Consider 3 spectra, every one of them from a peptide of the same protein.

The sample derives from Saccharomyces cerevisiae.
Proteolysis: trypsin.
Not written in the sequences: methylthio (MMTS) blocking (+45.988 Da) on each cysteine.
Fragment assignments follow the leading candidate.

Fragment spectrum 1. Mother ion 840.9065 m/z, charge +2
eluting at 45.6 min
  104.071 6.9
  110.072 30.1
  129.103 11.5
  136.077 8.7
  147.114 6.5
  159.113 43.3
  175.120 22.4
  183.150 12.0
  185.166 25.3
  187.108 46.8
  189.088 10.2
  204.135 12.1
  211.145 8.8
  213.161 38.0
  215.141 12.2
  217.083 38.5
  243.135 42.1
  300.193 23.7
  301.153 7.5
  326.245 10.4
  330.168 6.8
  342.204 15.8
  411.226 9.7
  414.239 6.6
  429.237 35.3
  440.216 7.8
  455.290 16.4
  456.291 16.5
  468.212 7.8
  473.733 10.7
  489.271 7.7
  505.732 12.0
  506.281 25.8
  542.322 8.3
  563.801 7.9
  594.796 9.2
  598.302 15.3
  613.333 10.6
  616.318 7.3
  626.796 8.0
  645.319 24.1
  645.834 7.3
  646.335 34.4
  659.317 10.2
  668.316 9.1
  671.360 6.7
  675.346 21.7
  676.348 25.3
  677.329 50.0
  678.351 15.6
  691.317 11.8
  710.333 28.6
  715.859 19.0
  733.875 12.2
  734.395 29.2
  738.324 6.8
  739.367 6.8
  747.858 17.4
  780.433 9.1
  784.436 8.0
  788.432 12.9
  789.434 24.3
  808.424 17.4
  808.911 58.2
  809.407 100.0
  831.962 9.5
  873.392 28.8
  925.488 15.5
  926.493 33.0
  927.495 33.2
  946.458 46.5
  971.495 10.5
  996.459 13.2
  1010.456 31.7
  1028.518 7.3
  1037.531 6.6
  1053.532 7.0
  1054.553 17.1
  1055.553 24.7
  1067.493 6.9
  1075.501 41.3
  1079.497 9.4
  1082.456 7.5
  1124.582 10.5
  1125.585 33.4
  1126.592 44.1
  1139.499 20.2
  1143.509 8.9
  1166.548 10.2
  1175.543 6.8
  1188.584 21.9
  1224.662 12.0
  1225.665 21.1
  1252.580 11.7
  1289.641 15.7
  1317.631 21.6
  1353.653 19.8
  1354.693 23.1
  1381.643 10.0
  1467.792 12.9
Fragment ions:
| m/z | ion |
|---|---|
| 175.120 | y1+ |
| 710.333 | y6+ |
| 873.392 | y7+ |
| 1010.456 | y8+ |
| 505.732 | y8++ |
| 1139.499 | y9+ |
| 1252.580 | y10+ |
| 626.796 | y10++ |
| 691.317 | y11++ |
| 747.858 | y12++ |
| 187.108 | b2+ |
| 300.193 | b3+ |
| 429.237 | b4+ |
| 542.322 | b5+ |
| 671.360 | b6+ |
| 808.424 | b7+ |
| 971.495 | b8+ |
| 1028.518 | b9+ |
| 1175.543 | b10+ |
| 646.335 | y6-CH4SO+ |
| 946.458 | y8-CH4SO+ |
| 473.733 | y8-CH4SO++ |
| 1075.501 | y9-CH4SO+ |
| 1188.584 | y10-CH4SO+ |
| 594.796 | y10-CH4SO++ |
| 1317.631 | y11-CH4SO+ |
| 659.317 | y11-CH4SO++ |
| 715.859 | y12-CH4SO++ |
| 411.226 | b4-H2O+ |
| 159.113 | a2+ |
| 780.433 | a7+ |
| 808.911 | precursor-CH4SO++ |
| 342.204 | int(VIE) |
| 455.290 | int(VIEL) |
| 110.072 | Imm-H |
| 136.077 | Imm-Y |
| 809.407 | precursor-CH4SO++ 13C |
Putative peptide: SVIELEHYGM[Oxidation]PFSR [99%]

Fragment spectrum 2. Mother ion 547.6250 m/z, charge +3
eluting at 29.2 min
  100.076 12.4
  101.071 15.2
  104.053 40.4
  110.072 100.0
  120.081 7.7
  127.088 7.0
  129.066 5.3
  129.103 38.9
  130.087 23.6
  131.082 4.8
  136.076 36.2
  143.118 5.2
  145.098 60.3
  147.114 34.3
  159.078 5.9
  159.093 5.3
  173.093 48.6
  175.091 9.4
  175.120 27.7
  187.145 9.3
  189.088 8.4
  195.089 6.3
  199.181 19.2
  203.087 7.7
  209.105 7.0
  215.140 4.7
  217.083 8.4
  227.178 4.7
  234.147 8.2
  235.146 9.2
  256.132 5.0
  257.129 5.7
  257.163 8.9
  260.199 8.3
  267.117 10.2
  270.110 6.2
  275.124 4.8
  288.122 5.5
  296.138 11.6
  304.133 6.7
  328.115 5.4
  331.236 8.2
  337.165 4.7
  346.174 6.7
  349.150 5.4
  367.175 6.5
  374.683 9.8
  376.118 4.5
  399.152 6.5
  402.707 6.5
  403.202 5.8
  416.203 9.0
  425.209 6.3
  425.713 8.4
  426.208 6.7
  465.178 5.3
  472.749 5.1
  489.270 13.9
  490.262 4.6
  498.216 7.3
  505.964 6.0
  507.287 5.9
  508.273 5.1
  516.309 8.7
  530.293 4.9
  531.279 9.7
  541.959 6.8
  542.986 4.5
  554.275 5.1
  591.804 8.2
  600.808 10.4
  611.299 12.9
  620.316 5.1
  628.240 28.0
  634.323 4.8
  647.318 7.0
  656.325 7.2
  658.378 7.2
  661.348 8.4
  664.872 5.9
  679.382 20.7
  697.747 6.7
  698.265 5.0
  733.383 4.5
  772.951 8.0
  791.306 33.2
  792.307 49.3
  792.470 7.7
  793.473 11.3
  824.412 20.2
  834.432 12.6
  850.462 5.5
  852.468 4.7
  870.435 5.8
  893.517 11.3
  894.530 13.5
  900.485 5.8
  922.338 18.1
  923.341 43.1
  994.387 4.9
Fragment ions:
| m/z | ion |
|---|---|
| 147.114 | y1+ |
| 260.199 | y2+ |
| 331.236 | y3+ |
| 679.382 | y6+ |
| 792.470 | y7+ |
| 893.517 | y8+ |
| 159.078 | b2+ |
| 296.138 | b3+ |
| 367.175 | b4+ |
| 498.216 | b5+ |
| 611.299 | b6+ |
| 374.683 | b7++ |
| 425.209 | b8++ |
| 129.103 | y1-H2O+ |
| 130.087 | y1-NH3+ |
| 733.383 | y13-NH3++ |
| 416.203 | b8-H2O++ |
| 472.749 | b9-H2O++ |
| 554.275 | b10-H2O++ |
| 131.082 | a2+ |
| 349.150 | int(YGQ) |
| 101.071 | Imm-Q |
| 104.053 | Imm-M |
| 110.072 | Imm-H |
| 136.076 | Imm-Y |
Putative peptide: TGHAMLHTLYGQALK [99%]

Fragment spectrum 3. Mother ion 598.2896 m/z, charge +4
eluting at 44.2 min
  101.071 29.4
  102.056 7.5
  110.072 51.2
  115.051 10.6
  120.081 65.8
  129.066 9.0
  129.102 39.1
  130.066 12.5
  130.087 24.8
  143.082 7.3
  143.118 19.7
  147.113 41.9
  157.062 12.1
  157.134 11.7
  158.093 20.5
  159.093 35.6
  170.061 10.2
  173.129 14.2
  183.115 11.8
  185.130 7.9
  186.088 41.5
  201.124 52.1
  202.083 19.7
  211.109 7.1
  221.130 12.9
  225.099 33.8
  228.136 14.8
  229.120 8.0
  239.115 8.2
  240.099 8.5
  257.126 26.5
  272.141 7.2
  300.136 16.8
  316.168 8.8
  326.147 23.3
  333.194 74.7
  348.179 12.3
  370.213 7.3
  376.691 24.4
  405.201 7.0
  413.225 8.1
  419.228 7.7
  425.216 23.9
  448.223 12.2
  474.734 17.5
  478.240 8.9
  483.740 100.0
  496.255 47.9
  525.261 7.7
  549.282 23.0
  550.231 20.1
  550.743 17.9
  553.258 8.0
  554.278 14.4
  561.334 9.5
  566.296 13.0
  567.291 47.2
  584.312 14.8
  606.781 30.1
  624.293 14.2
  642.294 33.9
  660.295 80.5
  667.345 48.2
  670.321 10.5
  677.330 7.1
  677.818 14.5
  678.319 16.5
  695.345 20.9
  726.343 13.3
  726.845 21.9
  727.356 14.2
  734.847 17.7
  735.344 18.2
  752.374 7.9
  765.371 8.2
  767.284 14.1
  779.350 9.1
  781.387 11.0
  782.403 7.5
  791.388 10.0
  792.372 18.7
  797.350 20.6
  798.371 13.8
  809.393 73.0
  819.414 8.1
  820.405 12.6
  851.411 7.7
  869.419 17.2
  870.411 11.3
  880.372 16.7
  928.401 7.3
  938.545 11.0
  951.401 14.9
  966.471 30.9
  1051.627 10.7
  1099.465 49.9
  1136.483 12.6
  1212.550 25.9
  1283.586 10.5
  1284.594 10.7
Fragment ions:
| m/z | ion |
|---|---|
| 147.113 | y1+ |
| 333.194 | y2+ |
| 448.223 | y3+ |
| 660.295 | y5+ |
| 797.350 | y6+ |
| 928.401 | y7+ |
| 1099.465 | y9+ |
| 550.231 | y9++ |
| 1212.550 | y10+ |
| 606.781 | y10++ |
| 1283.586 | y11+ |
| 642.294 | y11++ |
| 677.818 | y12++ |
| 734.847 | y13++ |
| 791.388 | y14++ |
| 225.099 | b2+ |
| 326.147 | b3+ |
| 425.216 | b4+ |
| 496.255 | b5+ |
| 567.291 | b6+ |
| 695.345 | b7+ |
| 348.179 | b7++ |
| 752.374 | b8+ |
| 376.691 | b8++ |
| 809.393 | b9+ |
| 405.201 | b9++ |
| 554.278 | b12++ |
| 129.102 | y1-H2O+ |
| 130.087 | y1-NH3+ |
| 316.168 | y2-NH3+ |
| 779.350 | y6-H2O+ |
| 478.240 | b5-H2O+ |
| 549.282 | b6-H2O+ |
| 677.330 | b7-H2O+ |
| 678.319 | b7-NH3+ |
| 735.344 | b8-NH3+ |
| 792.372 | b9-NH3+ |
| 115.051 | int(GG) |
| 143.082 | int(AA) |
| 157.134 | int(AL-CO) |
| 158.093 | int(QG-CO) |
| 173.129 | int(TV-CO) |
| 183.115 | int(TV-H2O) |
| 185.130 | int(AL) |
| 186.088 | int(QG) |
| 201.124 | int(TV) |
| 228.136 | int(IN) |
| 239.115 | int(HT) |
| 257.126 | int(AQG) |
| 370.213 | int(VAAQ) |
| 101.071 | Imm-Q |
| 110.072 | Imm-H |
| 159.093 | Imm-W |
| 1284.594 | y11+ 13C |
Putative peptide: SHTVAAQGGINAALGNMHPDDWK [99%]

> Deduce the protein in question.
Succinate dehydrogenase [ubiquinone] flavoprotein subunit 2, mitochondrial (YJL045W, P47052).

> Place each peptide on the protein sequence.
SHTVAAQGGINAALGNMHPDDWK (83-105), SVIELEHYGMPFSR (134-147), TGHAMLHTLYGQALK (181-195).

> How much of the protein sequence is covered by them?
Out of 634 residues, 52; that is 8%.